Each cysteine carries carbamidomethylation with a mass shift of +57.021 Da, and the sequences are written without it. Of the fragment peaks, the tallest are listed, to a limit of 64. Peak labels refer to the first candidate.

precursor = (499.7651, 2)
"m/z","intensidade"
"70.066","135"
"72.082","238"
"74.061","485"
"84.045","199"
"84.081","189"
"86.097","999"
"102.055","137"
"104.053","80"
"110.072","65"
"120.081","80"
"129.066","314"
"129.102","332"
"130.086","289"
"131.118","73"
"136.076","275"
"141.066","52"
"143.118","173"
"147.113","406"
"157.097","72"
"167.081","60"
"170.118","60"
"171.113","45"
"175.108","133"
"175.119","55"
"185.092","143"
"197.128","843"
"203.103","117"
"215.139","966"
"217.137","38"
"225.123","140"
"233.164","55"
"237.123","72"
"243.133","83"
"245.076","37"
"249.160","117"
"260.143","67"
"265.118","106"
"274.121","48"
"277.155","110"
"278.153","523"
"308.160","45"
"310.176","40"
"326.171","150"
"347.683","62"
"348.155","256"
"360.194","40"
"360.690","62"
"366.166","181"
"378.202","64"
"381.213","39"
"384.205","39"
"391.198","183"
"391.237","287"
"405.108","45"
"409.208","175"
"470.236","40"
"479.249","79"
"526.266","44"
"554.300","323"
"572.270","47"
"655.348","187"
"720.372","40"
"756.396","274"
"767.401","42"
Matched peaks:
86.097: imm. L/I
215.139: a2
278.153: y2
74.061: imm. T
147.113: y1
129.102: y1-H2O
554.300: y4
130.086: y1-NH3
391.237: y3
136.076: imm. Y
756.396: y6
348.155: TTY-H2O internal
84.045: imm. E-H2O
84.081: imm. K-NH3
655.348: y5
366.166: TTY internal
326.171: b3-H2O
185.092: TT-H2O internal
225.123: b2-H2O
102.055: a1
175.108: TT-CO internal
203.103: TT internal
249.160: YI-CO internal
277.155: YI internal
265.118: TY internal
243.133: b2
104.053: imm. M
479.249: ITTY internal
237.123: TY-CO internal
260.143: y2-H2O
378.202: TYI internal
360.194: TYI-H2O internal
Top hit: EITTYIMK - almost certain
Modified residues: none | Elemental formula: C45H75N9O14S | Theoretical neutral mass: 997.5154 Da | Precursor error: +0.2 ppm | Explained intensity: 70% | Backbone bonds with an ion: 6 of 7

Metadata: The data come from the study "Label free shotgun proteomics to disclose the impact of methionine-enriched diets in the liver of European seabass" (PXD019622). Sample species: Dicentrarchus labrax. Sample conditions: material: liver; time: 85 days of feeding. Protease used: trypsin. The mass spectrometer was Q Exactive.